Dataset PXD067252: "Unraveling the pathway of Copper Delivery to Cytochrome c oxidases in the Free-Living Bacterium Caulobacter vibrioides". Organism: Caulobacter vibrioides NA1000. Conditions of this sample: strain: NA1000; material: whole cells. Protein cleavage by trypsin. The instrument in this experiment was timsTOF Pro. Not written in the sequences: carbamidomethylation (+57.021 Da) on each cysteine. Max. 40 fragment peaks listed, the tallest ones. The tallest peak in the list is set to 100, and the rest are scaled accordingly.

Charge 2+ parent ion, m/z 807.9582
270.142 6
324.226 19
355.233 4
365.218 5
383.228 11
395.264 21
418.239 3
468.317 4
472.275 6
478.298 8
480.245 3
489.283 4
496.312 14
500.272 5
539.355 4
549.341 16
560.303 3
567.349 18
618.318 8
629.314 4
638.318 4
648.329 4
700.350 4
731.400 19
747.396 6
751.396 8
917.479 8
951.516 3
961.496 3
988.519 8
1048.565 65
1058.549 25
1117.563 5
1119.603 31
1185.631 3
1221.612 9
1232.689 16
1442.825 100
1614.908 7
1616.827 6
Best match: TAPIIAPSILASDFAK
Chance of being right: 0.99
Alternatives: nothing close
PTMs: none; Chemical formula: C75H123N17O22; Calculated mass: 1613.9029 Da; Error: -0.6 ppm; Intensity explained: 74%; Cleavages seen: 10 of 15; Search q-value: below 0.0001; Source protein: Ribulose-phosphate 3-epimerase (rpe, A0A0H3C4H5); Position in protein: 2-17; Taxon: Caulobacter vibrioides; Order not fixed by the main ion series: T1-A2, S8-I9, A11-S12, F14-K16
Interpreted peaks: y(14) at 1442.83, y(10) at 1048.57, y(11) at 1119.60, int APII at 395.26, int PII at 324.23, b(6) at 567.35, y(12) at 1232.69, b(6)-H2O at 549.34, b(5) at 496.31, b(4) at 383.23, b(5)-H2O at 478.30, y(7) at 751.40, precursor at 1614.91, b(3) at 270.14, y(3) at 365.22, a(4) at 355.23, a(6) at 539.36, a(5) at 468.32, y(6) at 638.32, y(4) at 480.25, y(9) at 951.52, y(11) 2+ at 560.30
Apparently also in the isolation window: TLEGVEAWIEAGVSR, 2+, precursor 808.92. Ions: y(4) at 418.24, b(5) at 500.27, y(6) at 618.32, b(6) at 629.31, b(7) at 700.35, y(7) at 731.40, y(8) at 917.48, y(9) at 988.52, y(10) at 1117.56